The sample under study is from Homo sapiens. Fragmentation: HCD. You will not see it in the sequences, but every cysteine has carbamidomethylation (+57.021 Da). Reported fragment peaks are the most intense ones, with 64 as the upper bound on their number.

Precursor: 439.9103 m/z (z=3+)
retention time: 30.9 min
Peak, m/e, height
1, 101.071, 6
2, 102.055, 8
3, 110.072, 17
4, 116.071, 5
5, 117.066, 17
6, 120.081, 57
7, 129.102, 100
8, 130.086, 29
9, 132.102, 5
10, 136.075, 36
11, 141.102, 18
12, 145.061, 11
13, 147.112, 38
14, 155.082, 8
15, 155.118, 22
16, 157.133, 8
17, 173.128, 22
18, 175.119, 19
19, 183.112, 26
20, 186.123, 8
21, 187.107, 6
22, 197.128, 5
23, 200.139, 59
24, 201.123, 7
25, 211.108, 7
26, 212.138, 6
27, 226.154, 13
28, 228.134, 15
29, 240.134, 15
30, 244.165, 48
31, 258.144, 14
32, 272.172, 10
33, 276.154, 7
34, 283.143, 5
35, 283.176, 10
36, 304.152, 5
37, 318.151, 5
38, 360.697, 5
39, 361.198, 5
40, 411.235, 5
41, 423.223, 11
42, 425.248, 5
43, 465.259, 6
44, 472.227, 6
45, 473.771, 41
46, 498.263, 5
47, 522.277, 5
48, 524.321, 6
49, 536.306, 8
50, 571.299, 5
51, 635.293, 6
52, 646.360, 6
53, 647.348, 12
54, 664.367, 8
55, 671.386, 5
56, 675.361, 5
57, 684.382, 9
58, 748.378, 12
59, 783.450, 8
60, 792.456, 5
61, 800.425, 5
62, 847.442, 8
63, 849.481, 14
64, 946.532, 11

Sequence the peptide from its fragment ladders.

The precursor m/z of 439.9103 at charge 3+ translates to a neutral mass of 1316.709 Da.

The y series is read from the C-terminus and starts from water plus a proton (19.018):
y1 147.112: +128.094 = K
y2 276.154: +129.042 = E
y3 423.223: +147.069 = F
y4 536.306: +113.083 = L/I
y5 664.367: +128.061 = Q
y6 792.456: +128.089 = K
y7 849.481: +57.025 = G
y8 946.532: +97.051 = P
What remains between the final y ion and the whole peptide (MH+)? 371.18 = unidentified residues

b ions, from the N-terminus, starting at a proton (1.007):
b2 145.061: +144.054 = a gap consistent with G + S
b3 258.144: +113.083 = L/I

Joining the ladders at b 258.144 and y 946.532: 114.05 = N

These singly charged ions give only part of the sequence: [144.054 Da]LNPGKQLFEK. Each L may be isoleucine.

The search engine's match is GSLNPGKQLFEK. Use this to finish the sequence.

- GS: calculated 144.053, observed 144.054
Calculated mass 1316.709 Da; observed 1316.709 Da.

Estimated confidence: very strong, 99%
Fragment matches: {"147.112": "y1", "276.154": "y2", "423.223": "y3", "536.306": "y4", "664.367": "y5", "792.456": "y6", "849.481": "y7", "425.248": "y7++", "946.532": "y8", "473.771": "y8++", "145.061": "b2", "258.144": "b3", "129.102": "y1-H2O", "130.086": "y1-NH3", "646.360": "y5-H2O", "465.259": "y8-NH3++", "522.277": "y9-NH3++", "240.134": "b3-H2O", "117.066": "a2", "283.176": "internal PGK", "411.235": "internal PGKQ", "524.321": "internal PGKQL", "671.386": "internal PGKQLF", "101.071": "imm. Q", "102.055": "imm. E", "120.081": "imm. F"}